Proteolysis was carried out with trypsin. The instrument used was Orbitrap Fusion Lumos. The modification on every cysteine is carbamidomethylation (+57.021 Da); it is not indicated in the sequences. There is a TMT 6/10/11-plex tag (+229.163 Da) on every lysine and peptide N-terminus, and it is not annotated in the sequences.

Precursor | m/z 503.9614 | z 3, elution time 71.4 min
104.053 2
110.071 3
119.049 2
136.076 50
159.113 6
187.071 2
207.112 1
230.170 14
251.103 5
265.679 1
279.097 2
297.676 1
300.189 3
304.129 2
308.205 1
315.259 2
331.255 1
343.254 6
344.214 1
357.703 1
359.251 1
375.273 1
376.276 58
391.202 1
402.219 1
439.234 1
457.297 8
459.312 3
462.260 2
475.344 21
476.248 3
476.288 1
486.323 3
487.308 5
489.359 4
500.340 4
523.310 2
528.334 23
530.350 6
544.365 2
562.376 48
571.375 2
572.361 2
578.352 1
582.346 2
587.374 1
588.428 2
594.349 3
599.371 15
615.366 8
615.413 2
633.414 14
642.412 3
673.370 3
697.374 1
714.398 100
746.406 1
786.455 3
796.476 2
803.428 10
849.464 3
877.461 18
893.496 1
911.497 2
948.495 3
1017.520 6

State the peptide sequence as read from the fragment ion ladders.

Precursor m/z 503.9614 at 3+ works out to 1508.862 Da neutral mass.

We read the y series from the C-terminus, starting from water plus a proton (19.018):
y1 376.276: +357.258 = K(+229.16)
y2 475.344: +99.068 = V
y3 562.376: +87.032 = S
y4 633.414: +71.038 = A
y5 796.476: +163.062 = Y
y6 911.497: +115.021 = D
Taking the last y ion from MH+ leaves 598.37 = a gap, not read here

b series, read from the N-terminus, beginning at a proton (1.007):
b1 343.254: +342.247 = L/I with the terminal +229.16
b2 457.297: +114.043 = N
b3 528.334: +71.037 = A
b4 599.371: +71.037 = A
b5 714.398: +115.027 = D
b6 877.461: +163.063 = Y
b7 948.495: +71.034 = A
From the last b ion to the whole peptide (MH+, less water): 543.36 = a gap, not read here

The peptide in the match is INAADYASVK, at 1508.860 Da by calculation. The masses do not tell L from I, so that choice is not read from the ladders.

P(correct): 0.99
Matched peaks: 136.076 -> immonium Y; 187.071 -> internal AD; 230.170 -> whole tag; 251.103 -> internal DY-CO; 279.097 -> internal DY; 308.205 -> y4-H2O++; 315.259 -> a1; 343.254 -> b1; 359.251 -> y1-NH3; 376.276 -> y1; 457.297 -> b2; 475.344 -> y2; 500.340 -> a3; 528.334 -> b3; 544.365 -> y3-H2O; 562.376 -> y3; 571.375 -> a4; 582.346 -> b4-NH3; 599.371 -> b4; 633.414 -> y4; 697.374 -> b5-NH3; 714.398 -> b5; 796.476 -> y5; 849.464 -> a6; 877.461 -> b6; 893.496 -> y6-H2O; 911.497 -> y6; 948.495 -> b7; 1017.520 -> b8-H2O